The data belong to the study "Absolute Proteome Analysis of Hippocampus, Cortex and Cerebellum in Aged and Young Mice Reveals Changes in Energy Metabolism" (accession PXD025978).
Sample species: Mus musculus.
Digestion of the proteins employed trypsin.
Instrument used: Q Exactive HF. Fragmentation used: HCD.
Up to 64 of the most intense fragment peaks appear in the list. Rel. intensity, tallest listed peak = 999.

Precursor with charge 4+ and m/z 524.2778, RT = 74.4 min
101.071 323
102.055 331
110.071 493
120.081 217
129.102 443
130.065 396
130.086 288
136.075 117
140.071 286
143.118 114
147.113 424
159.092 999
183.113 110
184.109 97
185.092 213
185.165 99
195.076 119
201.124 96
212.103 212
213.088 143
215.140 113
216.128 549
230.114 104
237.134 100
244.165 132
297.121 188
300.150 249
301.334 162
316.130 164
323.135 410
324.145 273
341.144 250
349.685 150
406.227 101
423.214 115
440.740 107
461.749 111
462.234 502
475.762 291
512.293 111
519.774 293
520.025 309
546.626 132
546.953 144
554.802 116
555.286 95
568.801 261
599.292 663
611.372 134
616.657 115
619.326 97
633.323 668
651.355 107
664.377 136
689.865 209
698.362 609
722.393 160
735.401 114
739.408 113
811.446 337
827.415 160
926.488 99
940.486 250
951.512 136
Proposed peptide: QTQVLRNGAWEIVHWEK
Confidence: almost certain, 99%
Molecular formula: C95H144N28O26 | Monoisotopic mass: 2093.0807 Da | Share of listed intensity explained: 67% | Cleavages seen: 8 of 16 | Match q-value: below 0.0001 | Protein: Phospholipid-transporting ATPase IA (Atp8a1, P70704) | Residues: 134-150 | Species: Mus musculus | Measured neutral mass: 2093.082 Da
Interpreted peaks:
* 101.07 = a1
* 102.06 = imm. E
* 110.07 = imm. H
* 129.10 = y1-H2O
* 130.09 = y1-NH3
* 147.11 = y1
* 159.09 = imm. W
* 212.10 = b2-H2O
* 213.09 = b2-NH3
* 230.11 = b2
* 237.13 = int VH
* 300.15 = y4(2+)
* 316.13 = int WE
* 324.15 = int HW
* 341.14 = b3-NH3
* 349.69 = y5(2+)
* 406.23 = y6(2+)
* 423.21 = int VHW
* 440.74 = b8-NH3(2+)
* 461.75 = y7-H2O(2+)
* 462.23 = y3
* 475.76 = b9-H2O(2+)
* 519.77 = parent-H2O(4+)
* 520.03 = parent-NH3(4+)
* 546.63 = y13(3+)
* 568.80 = b10-H2O(2+)
* 599.29 = y4
* 633.32 = b11-H2O(2+)
* 689.87 = b12-H2O(2+)
* 698.36 = y5
* 739.41 = b13-H2O(2+)
* 811.45 = y6
* 940.49 = y7
* 951.51 = b9-NH3